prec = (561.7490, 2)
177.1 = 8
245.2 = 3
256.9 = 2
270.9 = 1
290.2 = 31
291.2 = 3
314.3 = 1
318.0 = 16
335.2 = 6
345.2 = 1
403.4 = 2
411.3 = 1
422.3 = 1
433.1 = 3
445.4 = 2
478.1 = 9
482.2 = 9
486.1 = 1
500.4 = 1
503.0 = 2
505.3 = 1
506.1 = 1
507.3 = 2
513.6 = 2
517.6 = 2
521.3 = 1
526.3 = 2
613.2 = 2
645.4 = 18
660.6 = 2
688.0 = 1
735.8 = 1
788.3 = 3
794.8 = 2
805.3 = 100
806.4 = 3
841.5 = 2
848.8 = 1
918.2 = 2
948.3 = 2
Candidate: [+57.0215]-FLC[+57.0215]YFC[+57.0215]R (confidence 0.85)
Chemical formula: C51H71N13O12S2 | Matched intensity: 80% | Cleavages seen: 5 of 6 | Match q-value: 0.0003 | Order not fixed by the main ion series: C6-R7
Peak labels: 177.1: a1, 290.2: a2, 318.0: b2, 335.2: y2, 478.1: b3, 482.2: y3, 613.2: a4, 645.4: y4, 805.3: y5, 806.4: y5 isotope, 918.2: y6

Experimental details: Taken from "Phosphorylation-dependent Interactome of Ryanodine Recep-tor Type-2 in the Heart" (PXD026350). The analysed material came from Mus musculus. The sample: material: heart ventricle lysate. The proteins had been digested by trypsin. The peptide ions were fragmented by CID; the mass spectrometer was LTQ Orbitrap Discovery. Fragment tolerance: 0.5 m/z.